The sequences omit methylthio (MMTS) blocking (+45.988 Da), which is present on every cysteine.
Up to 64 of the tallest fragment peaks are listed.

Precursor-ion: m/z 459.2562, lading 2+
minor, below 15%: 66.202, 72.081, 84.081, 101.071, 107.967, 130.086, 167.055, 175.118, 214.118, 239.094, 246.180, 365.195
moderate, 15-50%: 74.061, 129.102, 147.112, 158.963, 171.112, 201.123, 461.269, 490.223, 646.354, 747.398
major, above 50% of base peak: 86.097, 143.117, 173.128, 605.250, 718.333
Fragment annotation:
- y1, 147.112
- y2, 246.180
- y4, 461.269
- y6, 646.354
- y7, 747.398
- b2, 171.112
- y1-H2O, 129.102
- y1-NH3, 130.086
- y7-H2O^2, 365.195
- a2, 143.117
- int(NV), 214.118
- imm(V), 72.081
- imm(T), 74.061
- imm(K-NH3), 84.081
- imm(L/I), 86.097
- imm(Q), 101.071
Peptide call: GLTGQTNVK
ID confidence: very high
Chemical formula: C38H68N12O14
Precursor mass error: +0.1 ppm
Bonds covered: 5 of 8
Species: Saccharomyces cerevisiae
Observed mass: 916.498 Da
Order not fixed by the main ion series: G1-L2, G4-Q5, T6-N7

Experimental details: The sample was taken from Saccharomyces cerevisiae. Digestion protease: trypsin. The instrument in this experiment was Q Exactive.